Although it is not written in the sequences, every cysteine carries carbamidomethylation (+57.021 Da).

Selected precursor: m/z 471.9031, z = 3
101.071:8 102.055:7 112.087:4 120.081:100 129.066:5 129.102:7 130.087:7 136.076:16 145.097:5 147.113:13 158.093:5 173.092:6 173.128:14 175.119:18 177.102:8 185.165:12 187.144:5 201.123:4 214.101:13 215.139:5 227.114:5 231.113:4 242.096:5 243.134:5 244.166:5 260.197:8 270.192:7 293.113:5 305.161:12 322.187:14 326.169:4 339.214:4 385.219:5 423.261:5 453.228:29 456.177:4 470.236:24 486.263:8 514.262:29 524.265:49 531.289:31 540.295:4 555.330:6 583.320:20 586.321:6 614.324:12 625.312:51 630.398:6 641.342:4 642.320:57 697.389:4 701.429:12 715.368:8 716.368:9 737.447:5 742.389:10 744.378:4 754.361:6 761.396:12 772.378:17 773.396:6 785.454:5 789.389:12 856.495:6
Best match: (+42.01)-RVSEQFTAMFR, high, 99%
Molecular formula: C62H96N18O18S | Monoisotopic mass: 1412.6871 Da | Precursor error: +0.3 ppm | Intensity explained: 58% | Bond coverage: 8 of 10 | Protein match: Tubulin beta-8 chain (TUBB8, Q3ZCM7) | Measured neutral mass: 1412.687 Da
Peaks accounted for: y1 (175.119), y2 (322.187), y3 (453.228), y4 (524.265), y5 (625.312), y6 (772.378), b3 (385.219), b4 (514.262), b5 (642.320), b6 (789.389), y1-NH3 (158.093), y2-NH3 (305.161), a2 (270.192), a4 (486.263), a5 (614.324), a6 (761.396), int(TA-CO) (145.097), int(TA) (173.092), immonium Q (101.071), immonium E (102.055), immonium R-NH3 (112.087), immonium F (120.081)

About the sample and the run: This sample is of Homo sapiens origin. Recorded for this sample: material: high-grade serous ovarian tumour tissue; clinical group: high-grade serous ovarian cancer. Proteins were cut into peptides with trypsin. The data were collected using HCD fragmentation.